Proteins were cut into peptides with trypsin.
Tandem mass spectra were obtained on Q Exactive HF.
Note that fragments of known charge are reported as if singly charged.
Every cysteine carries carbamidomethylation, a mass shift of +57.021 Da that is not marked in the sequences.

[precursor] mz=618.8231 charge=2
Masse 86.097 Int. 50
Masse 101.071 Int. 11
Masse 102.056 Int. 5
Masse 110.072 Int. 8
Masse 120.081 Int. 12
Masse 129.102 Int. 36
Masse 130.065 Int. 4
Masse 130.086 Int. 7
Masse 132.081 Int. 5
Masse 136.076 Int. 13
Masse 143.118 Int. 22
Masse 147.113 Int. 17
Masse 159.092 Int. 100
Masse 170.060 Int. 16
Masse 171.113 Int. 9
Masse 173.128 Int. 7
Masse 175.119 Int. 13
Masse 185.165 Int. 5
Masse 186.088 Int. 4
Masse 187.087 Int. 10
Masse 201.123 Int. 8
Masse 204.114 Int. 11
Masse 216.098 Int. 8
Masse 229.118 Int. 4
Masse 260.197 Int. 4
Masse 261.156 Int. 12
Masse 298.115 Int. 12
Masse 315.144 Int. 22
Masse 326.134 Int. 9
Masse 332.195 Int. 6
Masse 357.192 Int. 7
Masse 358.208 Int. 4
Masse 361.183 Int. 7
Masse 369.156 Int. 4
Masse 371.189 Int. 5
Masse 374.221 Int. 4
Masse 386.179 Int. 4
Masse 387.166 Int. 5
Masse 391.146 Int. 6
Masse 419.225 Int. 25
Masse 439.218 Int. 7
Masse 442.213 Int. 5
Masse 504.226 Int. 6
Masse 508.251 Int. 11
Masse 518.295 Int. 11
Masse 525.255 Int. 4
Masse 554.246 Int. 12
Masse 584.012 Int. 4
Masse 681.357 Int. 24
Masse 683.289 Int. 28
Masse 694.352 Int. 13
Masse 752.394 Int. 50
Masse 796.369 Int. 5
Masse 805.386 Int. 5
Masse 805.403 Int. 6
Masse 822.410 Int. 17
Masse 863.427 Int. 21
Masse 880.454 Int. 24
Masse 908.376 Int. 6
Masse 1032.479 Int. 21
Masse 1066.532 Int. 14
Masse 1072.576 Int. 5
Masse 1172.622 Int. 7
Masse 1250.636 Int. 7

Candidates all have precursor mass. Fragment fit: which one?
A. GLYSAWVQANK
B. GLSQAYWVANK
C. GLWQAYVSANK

Chosen: C (GLWQAYVSANK). Matched b and y ions by option: 5 for A, 5 for B and 11 for C.

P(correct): 99%
Identified fragments: y1 147.113 | y2 261.156 | y3 332.195 | y4 419.225 | y5 518.295 | y6 681.357 | y7 752.394 | y8 880.454 | y9 1066.532 | b2 171.113 | b3 357.192 | y1-H2O 129.102 | y1-NH3 130.086 | y8-NH3 863.427 | y9-NH3^2+ 525.255 | a2 143.118 | internal AN 186.088 | internal WQ 315.144 | immonium L/I 86.097 | immonium Q 101.071 | immonium Y 136.076 | immonium W 159.092